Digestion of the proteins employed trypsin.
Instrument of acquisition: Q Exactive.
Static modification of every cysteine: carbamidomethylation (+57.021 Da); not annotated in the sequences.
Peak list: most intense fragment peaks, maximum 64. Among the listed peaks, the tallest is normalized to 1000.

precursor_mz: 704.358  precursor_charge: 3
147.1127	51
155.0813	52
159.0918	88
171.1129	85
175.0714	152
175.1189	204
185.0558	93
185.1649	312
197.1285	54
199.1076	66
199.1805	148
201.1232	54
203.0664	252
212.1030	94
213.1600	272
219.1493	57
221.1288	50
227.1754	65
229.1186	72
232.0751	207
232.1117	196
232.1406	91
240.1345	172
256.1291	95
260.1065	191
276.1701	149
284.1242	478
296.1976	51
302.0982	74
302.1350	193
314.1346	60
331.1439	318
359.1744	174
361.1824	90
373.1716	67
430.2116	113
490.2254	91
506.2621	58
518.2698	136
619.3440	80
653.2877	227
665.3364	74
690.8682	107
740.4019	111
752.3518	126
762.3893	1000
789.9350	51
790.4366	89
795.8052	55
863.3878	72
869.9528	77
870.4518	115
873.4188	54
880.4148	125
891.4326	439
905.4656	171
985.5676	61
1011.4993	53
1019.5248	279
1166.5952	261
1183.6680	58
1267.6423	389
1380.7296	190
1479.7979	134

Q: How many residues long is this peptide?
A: 19 residues long.

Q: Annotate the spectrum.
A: 175.1189 (y1+ +R) | 232.1406 (y2+ +G) | 518.2698 (y5+ +GTQ) | 665.3364 (y6+ +F) | 762.3893 (y7+ +P) | 891.4326 (y8+ +E) | 1019.5248 (y9+ +K) | 1166.5952 (y10+ +F) | 1267.6423 (y11+ +T) | 1380.7296 (y12+ +L) | 690.8682 (y12++) | 1479.7979 (y13+ +V) | 740.4019 (y13++) | 789.9350 (y14++ +V) | 869.9528 (y15++ +C) | 905.4656 (y16++ +A) | 203.0664 (b2+ +DS) | 302.1350 (b3+ +V) | 373.1716 (b4+ +A) | 873.4188 (y8-H2O+) | 185.0558 (b2-H2O+) | 284.1242 (b3-H2O+) | 175.0714 (a2+) | 171.1129 (VA internal) | 185.1649 (VL-CO internal) | 213.1600 (VL internal) | 232.0751 (AC internal) | 232.1117 (CV-CO internal) | 260.1065 (CV internal) | 276.1701 (FK internal) | 331.1439 (VAC internal) | 359.1744 (CVV internal) | 430.2116 (VACV internal) | 506.2621 (TFKE internal) | 790.4366 (y14++ isotope) | 870.4518 (y15++ isotope)

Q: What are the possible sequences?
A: DSVACVVLTFKEPFGTQGR 99%